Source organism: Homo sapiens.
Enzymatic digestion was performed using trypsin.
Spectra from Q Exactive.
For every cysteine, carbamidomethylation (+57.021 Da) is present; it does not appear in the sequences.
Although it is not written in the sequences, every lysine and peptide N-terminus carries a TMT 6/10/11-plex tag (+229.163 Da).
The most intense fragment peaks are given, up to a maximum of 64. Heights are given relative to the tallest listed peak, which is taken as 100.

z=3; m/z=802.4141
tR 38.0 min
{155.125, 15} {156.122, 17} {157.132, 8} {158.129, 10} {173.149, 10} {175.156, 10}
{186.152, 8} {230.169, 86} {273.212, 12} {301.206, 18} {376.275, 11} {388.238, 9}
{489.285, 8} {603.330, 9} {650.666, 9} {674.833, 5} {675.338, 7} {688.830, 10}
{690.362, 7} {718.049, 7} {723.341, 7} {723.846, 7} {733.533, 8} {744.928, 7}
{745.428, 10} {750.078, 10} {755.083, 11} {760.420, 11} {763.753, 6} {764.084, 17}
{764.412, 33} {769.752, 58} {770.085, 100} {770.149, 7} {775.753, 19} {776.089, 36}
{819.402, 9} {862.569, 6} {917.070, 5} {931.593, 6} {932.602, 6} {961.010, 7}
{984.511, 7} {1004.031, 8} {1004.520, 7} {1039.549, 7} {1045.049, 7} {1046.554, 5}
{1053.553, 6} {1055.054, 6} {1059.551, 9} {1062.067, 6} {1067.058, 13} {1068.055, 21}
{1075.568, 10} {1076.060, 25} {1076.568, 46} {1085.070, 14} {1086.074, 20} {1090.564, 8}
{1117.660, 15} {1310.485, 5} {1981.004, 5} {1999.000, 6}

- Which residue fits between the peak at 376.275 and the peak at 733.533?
  A difference of 357.258 is observed; it matches lysine (K) with a TMT 6/10/11-plex tag, residue mass 357.258.

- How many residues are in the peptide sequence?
  15 amino acid residues.

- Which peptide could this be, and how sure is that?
  ASTNSETNRGES(ph)EKK (0.99)

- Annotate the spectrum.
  [(376.275, "y1"), (733.533, "y2"), (862.569, "y3"), (301.206, "b1"), (388.238, "b2"), (489.285, "b3"), (603.330, "b4"), (690.362, "b5"), (819.402, "b6"), (688.830, "b11^2"), (931.593, "y4-H3PO4"), (1117.660, "y6-H3PO4"), (744.928, "y9-H3PO4^2"), (1004.031, "y14-H3PO4^2"), (723.341, "b12-H3PO4^2"), (273.212, "a1"), (769.752, "precursor-H3PO4^3"), (230.169, "intact tag"), (723.846, "b12-H3PO4^2 13C"), (745.428, "y9-H3PO4^2 13C"), (770.085, "precursor-H3PO4^3 13C"), (932.602, "y4-H3PO4 13C")]

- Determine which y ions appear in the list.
  y1, y2 and y3.

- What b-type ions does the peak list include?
  b1, b2, b3, b4, b5, b6 and b11.